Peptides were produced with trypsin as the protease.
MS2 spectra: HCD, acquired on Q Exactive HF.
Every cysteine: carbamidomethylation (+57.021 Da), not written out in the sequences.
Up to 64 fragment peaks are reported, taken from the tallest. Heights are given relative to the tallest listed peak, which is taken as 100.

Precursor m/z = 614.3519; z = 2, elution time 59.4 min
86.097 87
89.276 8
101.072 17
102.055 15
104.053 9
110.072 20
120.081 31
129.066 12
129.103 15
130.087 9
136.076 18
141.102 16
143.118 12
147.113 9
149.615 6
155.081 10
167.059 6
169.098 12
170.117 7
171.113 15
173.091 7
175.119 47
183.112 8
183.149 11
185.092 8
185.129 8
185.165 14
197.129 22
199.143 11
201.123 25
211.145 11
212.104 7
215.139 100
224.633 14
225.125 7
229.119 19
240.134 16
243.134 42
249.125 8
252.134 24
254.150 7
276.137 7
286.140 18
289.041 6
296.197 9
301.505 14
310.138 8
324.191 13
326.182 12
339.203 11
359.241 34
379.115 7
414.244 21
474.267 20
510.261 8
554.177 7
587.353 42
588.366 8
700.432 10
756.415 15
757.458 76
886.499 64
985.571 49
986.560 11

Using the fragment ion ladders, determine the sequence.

Precursor m/z 614.3519 at 2+ works out to 1226.689 Da neutral mass.

Beginning at water plus a proton (19.018), read the y ions from the C-terminus:
y1 175.119: +156.101 = R
y3 359.241: +184.122 = possibly A + L/I (order not shown)
y4 474.267: +115.026 = D
y5 587.353: +113.086 = L/I
y6 700.432: +113.079 = L/I
y7 757.458: +57.026 = G
y8 886.499: +129.041 = E
y9 985.571: +99.072 = V
From the last y ion to the intact peptide (MH+): 242.13 = possibly E + L/I, or K + N (order not shown)

From these steps alone: [242.13]VEGLLD[184.122]R. L = Leu or Ile.

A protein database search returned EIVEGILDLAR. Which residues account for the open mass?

The gap of 242.13 is EI, calculated 242.127.
The gap of 184.122 is LA, calculated 184.121.
Whole peptide: calculated 1226.687 Da, measured 1226.689.

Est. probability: 99%
Fragment ions: y1 +R 175.119 | y3 +LA 359.241 | y4 +D 474.267 | y5 +L 587.353 | y6 +I 700.432 | y7 +G 757.458 | y8 +E 886.499 | y9 +V 985.571 | b2 +EI 243.134 | b2-H2O 225.125 | b3-H2O 324.191 | b5-H2O 510.261 | a1 102.055 | a2 215.139 | internal GI-CO 143.118 | internal GI 171.113 | internal LA 185.129 | internal VE-CO 201.123 | internal VE 229.119 | internal VEG 286.140 | imm. L/I 86.097